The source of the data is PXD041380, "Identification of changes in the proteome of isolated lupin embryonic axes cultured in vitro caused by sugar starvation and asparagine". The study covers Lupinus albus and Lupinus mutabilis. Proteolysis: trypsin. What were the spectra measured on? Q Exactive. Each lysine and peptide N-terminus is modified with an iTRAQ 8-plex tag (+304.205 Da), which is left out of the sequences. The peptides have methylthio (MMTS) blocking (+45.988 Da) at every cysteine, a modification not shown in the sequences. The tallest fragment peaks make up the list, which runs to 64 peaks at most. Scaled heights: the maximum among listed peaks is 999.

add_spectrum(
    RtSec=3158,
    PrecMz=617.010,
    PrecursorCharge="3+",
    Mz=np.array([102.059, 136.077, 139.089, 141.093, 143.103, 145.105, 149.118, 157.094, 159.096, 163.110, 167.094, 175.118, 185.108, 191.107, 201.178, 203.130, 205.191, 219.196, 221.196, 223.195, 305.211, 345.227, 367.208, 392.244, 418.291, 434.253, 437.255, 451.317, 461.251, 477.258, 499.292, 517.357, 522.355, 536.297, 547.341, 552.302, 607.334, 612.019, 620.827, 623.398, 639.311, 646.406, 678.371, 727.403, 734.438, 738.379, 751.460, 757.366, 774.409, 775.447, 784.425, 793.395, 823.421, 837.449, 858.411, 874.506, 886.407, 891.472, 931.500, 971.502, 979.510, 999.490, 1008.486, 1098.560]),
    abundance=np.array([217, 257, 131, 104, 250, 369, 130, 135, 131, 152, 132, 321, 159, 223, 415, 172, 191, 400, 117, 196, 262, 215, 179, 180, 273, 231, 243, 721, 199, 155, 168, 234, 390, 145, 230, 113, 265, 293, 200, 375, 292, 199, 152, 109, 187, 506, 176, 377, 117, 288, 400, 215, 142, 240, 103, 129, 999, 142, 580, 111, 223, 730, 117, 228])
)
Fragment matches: 451.317 y1 +K, 522.355 y2 +A, 623.398 y3 +T, 751.460 y4 +Q, 392.244 b1 +S, 757.366 b4 +YSD, 886.407 b5 +E, 999.490 b6 +L, 1098.560 b7 +V, 734.438 y4-NH3, 858.411 a5, 971.502 a6, 136.077 imm(Y), 305.211 cleaved tag
Peptide call: SYSDELVQTAK
Probability correct: 99%
Mods: only the fixed ones; Elemental formula: C67[13C]14H133N19[15N]2O27; Monoisotopic mass: 1848.0090 Da; Share of listed intensity explained: 32%; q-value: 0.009; Cleavage: one end was not made by the enzyme; Residues whose order the peaks leave open: Y2-D4